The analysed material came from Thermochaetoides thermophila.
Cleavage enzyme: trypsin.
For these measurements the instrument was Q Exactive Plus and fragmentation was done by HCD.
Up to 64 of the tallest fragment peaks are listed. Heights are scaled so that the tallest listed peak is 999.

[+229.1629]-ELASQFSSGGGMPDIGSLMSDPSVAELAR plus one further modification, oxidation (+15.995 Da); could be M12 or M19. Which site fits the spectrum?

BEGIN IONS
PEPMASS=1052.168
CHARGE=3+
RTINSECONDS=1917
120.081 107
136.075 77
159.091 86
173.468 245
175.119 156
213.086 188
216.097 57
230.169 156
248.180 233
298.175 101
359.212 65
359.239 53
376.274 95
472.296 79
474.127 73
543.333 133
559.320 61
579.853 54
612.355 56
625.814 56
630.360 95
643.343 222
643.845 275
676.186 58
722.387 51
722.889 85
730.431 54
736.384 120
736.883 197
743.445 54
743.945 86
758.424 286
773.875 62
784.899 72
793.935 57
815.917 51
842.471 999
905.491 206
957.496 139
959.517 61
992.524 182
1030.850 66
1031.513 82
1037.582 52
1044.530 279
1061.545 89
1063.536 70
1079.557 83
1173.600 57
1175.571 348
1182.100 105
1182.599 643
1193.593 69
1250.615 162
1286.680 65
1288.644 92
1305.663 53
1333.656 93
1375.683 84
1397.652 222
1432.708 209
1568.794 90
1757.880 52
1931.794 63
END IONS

The modification is located at M12, i.e. [+229.1629]-ELASQFSSGGGM[+15.9949]PDIGSLMSDPSVAELAR. The ions y12 at 1288.644, b12 at 1397.652 and y14 at 1432.708 fit M12 and not M19.

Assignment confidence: 90%
Fragment annotation:
120.081 → immonium F
175.119 → y1
213.086 → internal PD
216.097 → internal SQ
230.169 → intact tag
359.212 → b1
359.239 → y3
472.296 → b2
543.333 → b3
559.320 → y5
612.355 → b4-H2O
630.360 → b4
730.431 → a5
758.424 → b5
842.471 → y8
905.491 → b6
957.496 → y9
992.524 → b7
1030.850 → p-CH4SO(3+)
1044.530 → y10
1061.545 → b8-H2O
1079.557 → b8
1175.571 → y11
1193.593 → b10
1250.615 → b11
1288.644 → y12
1333.656 → b12-CH4SO
1375.683 → y13
1397.652 → b12
1432.708 → y14
1757.880 → y17